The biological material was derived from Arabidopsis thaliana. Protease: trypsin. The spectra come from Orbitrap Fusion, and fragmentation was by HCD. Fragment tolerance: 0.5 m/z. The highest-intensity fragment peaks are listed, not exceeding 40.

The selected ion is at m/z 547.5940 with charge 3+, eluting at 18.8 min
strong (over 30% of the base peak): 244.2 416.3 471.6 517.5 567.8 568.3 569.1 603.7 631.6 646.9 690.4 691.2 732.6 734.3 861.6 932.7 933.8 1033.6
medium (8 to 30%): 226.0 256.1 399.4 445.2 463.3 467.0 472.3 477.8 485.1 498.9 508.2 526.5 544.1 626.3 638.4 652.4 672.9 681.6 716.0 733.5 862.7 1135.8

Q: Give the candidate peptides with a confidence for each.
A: SSSSSATTAETSKPSGR
P(correct): 0.99

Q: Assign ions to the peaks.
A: 244.2: b3-H2O; 399.4: y4-NH3; 416.3: y4; 467.0: y9++; 517.5: y10++; 526.5: y5-H2O; 567.8: y11++; 603.7: y12++; 631.6: y6; 646.9: y13++; 681.6: y14-H2O++ or a8; 690.4: y14++; 732.6: y7; 733.5: y7 isotope; 734.3: y15++ or b16++; 861.6: y8; 862.7: y8 isotope; 932.7: y9; 1033.6: y10

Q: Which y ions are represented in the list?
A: y4, y6, y7, y8, y9, y10, y11, y12, y13 and y14.

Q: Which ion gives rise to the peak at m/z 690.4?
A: m/z: 690.4 | Ion: y14++ | Description: the last 14 residues (SSATTAETSKPSGR), charge 2+

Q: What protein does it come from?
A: Lysine--tRNA ligase, chloroplastic/mitochondrial (OVA5, Q9LJE2), residues 51 to 67 (other genes whose proteins hold it: 1).